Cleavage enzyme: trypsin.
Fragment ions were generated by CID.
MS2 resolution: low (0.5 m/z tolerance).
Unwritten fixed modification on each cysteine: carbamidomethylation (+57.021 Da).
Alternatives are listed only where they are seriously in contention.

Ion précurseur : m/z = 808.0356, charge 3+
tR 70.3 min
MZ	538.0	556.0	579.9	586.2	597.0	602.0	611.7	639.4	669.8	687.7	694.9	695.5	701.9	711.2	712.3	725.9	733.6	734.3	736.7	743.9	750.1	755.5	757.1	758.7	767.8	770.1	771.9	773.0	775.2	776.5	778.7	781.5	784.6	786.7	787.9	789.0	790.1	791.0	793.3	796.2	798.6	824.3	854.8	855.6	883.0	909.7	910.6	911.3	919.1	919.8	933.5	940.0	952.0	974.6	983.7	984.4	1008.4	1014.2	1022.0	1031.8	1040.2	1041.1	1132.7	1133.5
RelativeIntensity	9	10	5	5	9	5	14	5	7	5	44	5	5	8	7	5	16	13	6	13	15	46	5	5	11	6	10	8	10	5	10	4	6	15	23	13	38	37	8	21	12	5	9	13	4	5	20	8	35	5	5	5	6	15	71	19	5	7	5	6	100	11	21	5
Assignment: SAGQLEQEIEDM[+15.9949]GGHLNAYTSR 0.99
Molecular formula: C99H156N30O39S | Explained intensity: 40% | Bond coverage: 9 of 21 | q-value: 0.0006 | Measured neutral mass: 2421.085 Da | Stretches of unproven order: S1-A2, G3-Q4, E10-D11, M12-L16, N17-R22
Peak identities:
y6	711.2
y11 2+	611.7
y13 2+	734.3
y14 2+	790.1
y15 2+	854.8
y16 2+	919.1
y17 2+	983.7
y18 2+	1040.2
y20 2+	1132.7
y20 3+	755.5
b6	586.2